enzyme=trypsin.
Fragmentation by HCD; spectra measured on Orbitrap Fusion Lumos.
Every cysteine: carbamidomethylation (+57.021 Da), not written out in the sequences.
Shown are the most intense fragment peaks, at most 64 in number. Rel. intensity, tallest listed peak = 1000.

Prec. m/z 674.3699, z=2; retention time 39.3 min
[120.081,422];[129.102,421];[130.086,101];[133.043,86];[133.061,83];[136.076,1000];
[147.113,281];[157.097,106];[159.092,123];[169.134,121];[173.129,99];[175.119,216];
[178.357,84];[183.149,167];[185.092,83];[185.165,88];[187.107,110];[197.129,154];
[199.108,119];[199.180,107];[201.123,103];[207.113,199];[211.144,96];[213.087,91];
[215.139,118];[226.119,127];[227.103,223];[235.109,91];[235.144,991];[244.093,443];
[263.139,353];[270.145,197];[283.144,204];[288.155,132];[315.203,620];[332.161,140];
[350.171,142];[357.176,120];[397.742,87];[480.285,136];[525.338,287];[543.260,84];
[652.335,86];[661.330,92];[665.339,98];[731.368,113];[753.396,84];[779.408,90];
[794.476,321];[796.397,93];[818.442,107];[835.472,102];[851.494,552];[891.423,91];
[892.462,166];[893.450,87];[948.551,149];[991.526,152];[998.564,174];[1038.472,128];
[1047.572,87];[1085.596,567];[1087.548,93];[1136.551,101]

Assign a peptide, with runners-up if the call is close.
- YVSFGPTAPIPAK	99%

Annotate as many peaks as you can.
mz,ion
136.076,imm(Y)
235.144,a2
315.203,y3
1085.596,y11
851.494,y9
120.081,imm(F)
129.102,y1-H2O
263.139,b2
794.476,y8
525.338,y5
147.113,y1
207.113,internal SF-CO
270.145,internal PTA
998.564,y10
183.149,internal PI-CO
350.171,b3
332.161,b3-H2O
199.108,internal PT
187.107,internal VS
201.123,y2-NH3
130.086,y1-NH3
211.144,internal PI
235.109,internal SF
397.742,y8²⁺

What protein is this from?
Photosystem II repair protein PSB27-H1, chloroplastic (PSB27-1, Q9LR64), residues 142 to 154; it is shared, with other genes numbering 2.